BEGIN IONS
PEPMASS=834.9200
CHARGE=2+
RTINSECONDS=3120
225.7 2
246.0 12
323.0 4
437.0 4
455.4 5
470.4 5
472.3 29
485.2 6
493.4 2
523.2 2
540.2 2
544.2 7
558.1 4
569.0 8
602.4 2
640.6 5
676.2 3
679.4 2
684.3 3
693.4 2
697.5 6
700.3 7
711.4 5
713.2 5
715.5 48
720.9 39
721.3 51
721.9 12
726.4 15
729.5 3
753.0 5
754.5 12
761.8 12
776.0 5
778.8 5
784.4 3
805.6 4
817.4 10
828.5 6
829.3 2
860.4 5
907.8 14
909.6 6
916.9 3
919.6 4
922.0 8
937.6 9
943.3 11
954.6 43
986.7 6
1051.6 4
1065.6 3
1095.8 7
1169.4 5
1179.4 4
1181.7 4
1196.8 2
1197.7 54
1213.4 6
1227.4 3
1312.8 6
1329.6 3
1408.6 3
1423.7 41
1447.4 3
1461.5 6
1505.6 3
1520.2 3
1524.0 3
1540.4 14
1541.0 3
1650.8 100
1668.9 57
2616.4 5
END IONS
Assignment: IDKDPNASIPQEDVK
Posterior probability: 0.99
Also possible: -
Elemental formula: C71H117N19O27 | Calculated monoisotopic mass: 1667.8366 Da | Backbone bonds with an ion: 10 of 14 | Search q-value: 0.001 | From protein: Cadherin domain-containing protein, DUF4347 (dnm_038860, A0A975BLU0) | Taxon: Desulfonema magnum | Order not shown by the fragments: I1-D2, P5-N6, Q11-D13
Fragment ions: y2 246.0, b4 472.3, y6-H2O 697.5, y6 715.5, y13²⁺ 721.3, a7 726.4, b7 754.5, b14²⁺ 761.8, y7 828.5, y7+i 829.3, b9-NH3 937.6, b9 954.6, y9 986.7, b10 1051.6, y11 1197.7, y12 1312.8, b13 1423.7

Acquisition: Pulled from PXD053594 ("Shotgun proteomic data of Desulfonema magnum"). Sample from Desulfonema magnum str. Montpellier. Conditions of this sample: material: cells; medium: propionate; extract: whole-cell lysate, in-solution tryptic digest (shotgun). The sample was digested using trypsin. Data acquired on Bruker Daltonics amaZon series. Low-resolution MS/MS; allow 0.5 m/z on fragment masses.